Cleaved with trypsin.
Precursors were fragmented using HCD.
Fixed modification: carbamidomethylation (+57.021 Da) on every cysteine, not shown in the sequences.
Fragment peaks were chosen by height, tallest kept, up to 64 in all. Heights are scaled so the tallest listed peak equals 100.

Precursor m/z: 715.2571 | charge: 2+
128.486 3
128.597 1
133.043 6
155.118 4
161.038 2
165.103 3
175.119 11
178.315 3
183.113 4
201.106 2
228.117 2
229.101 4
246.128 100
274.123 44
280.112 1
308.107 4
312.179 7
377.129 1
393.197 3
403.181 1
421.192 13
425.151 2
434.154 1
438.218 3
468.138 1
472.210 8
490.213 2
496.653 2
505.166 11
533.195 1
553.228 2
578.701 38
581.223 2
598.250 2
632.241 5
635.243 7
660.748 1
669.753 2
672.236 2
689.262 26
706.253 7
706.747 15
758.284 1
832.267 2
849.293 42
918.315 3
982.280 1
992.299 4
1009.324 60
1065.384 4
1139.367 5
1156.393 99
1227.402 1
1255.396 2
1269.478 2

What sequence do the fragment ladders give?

A precursor at m/z 715.2571 with charge 2+ means a neutral mass of 1428.500 Da.

Take water plus a proton (19.018) as the start and read the y series from the C-terminus:
y1 175.119: +156.101 = R
y2 312.179: +137.060 = H
y3 472.210: +160.031 = C(+57.02)
y4 632.241: +160.031 = C(+57.02)
y5 689.262: +57.021 = G
y6 849.293: +160.031 = C(+57.02)
y7 1009.324: +160.031 = C(+57.02)
y8 1156.393: +147.069 = F
y9 1269.478: +113.085 = L/I
Remaining mass between the last y ion and MH+: 160.03 = C(+57.02)

Stepping through the b ions from the N-terminus, beginning from a proton (1.007):
b2 274.123: +273.116 = a gap (could be C(+57.02) + L/I, or S + W, in either order)
b3 421.192: +147.069 = F
b4 581.223: +160.031 = C(+57.02)
b? 1255.396: +674.173 = a stretch of undetermined residues
Remaining mass between the last b ion and MH+ - H2O: 156.10 = R

Matched peptide: CIFCCGCCHR. Calculated mass: 1428.498 Da. The mass differences alone cannot distinguish L from I.

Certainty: firm, 99%
Annotated peaks:
246.128 → a2+
1156.393 → y8+
1009.324 → y7+
274.123 → b2+
849.293 → y6+
578.701 → y8++
689.262 → y5+
706.747 → parent-NH3++
421.192 → b3+
505.166 → y7++
175.119 → y1+
472.210 → y3+
312.179 → y2+
706.253 → parent-H2O++
635.243 → y9++
133.043 → a1+
632.241 → y4+
1139.367 → y8-NH3+
308.107 → FC internal
992.299 → y7-NH3+
393.197 → a3+
581.223 → b4+
832.267 → y6-NH3+
425.151 → y6++
1269.478 → y9+
1255.396 → b9+
496.653 → y7-NH3++
672.236 → y5-NH3+
553.228 → a4+
468.138 → FCC internal
280.112 → FC-CO internal
403.181 → b3-H2O+
1227.402 → a9+